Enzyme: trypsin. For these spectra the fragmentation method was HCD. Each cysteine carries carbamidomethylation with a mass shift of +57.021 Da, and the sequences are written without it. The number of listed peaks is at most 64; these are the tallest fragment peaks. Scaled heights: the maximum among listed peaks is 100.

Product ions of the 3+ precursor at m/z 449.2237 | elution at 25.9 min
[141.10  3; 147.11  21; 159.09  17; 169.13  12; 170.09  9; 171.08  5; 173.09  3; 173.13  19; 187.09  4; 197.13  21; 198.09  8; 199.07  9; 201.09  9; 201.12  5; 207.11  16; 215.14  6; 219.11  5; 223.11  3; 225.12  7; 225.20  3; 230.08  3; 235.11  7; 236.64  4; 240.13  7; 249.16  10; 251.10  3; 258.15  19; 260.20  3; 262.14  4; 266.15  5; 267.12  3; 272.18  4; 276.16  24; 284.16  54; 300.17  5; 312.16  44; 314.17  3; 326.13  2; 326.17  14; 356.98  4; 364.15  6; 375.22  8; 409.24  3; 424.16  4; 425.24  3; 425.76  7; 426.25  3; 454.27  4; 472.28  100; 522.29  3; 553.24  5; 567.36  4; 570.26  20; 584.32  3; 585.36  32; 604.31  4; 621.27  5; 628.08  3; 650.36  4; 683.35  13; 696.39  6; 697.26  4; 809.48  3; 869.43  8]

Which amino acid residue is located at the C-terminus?
That is lysine (K).

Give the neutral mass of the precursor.
1344.649 Da; that is (m/z − 1.00728) times 3.

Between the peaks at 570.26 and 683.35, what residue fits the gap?
The observed gap, 113.09, agrees with the residue mass of leucine or isoleucine (L/I), 113.08.

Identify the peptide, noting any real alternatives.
{"YAELWIGNHDK": "confident"}

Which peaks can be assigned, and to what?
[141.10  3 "none"; 147.11  21 "y1"; 159.09  17 "imm(W)"; 169.13  12 "none"; 170.09  9 "none"; 171.08  5 "none"; 173.09  3 "none"; 173.13  19 "none"; 187.09  4 "none"; 197.13  21 "none"; 198.09  8 "none"; 199.07  9 "none"; 201.09  9 "none"; 201.12  5 "none"; 207.11  16 "a2"; 215.14  6 "none"; 219.11  5 "none"; 223.11  3 "none"; 225.12  7 "none"; 225.20  3 "none"; 230.08  3 "none"; 235.11  7 "b2"; 236.64  4 "none"; 240.13  7 "none"; 249.16  10 "none"; 251.10  3 "none"; 258.15  19 "none"; 260.20  3 "none"; 262.14  4 "y2"; 266.15  5 "none"; 267.12  3 "none"; 272.18  4 "none"; 276.16  24 "none"; 284.16  54 "none"; 300.17  5 "none"; 312.16  44 "none"; 314.17  3 "none"; 326.13  2 "none"; 326.17  14 "none"; 356.98  4 "none"; 364.15  6 "b3"; 375.22  8 "none"; 409.24  3 "none"; 424.16  4 "none"; 425.24  3 "none"; 425.76  7 "none"; 426.25  3 "none"; 454.27  4 "none"; 472.28  100 "none"; 522.29  3 "none"; 553.24  5 "y5-NH3"; 567.36  4 "none"; 570.26  20 "y5"; 584.32  3 "none"; 585.36  32 "none"; 604.31  4 "none"; 621.27  5 "none"; 628.08  3 "none"; 650.36  4 "none"; 683.35  13 "y6"; 696.39  6 "none"; 697.26  4 "none"; 809.48  3 "none"; 869.43  8 "y7"]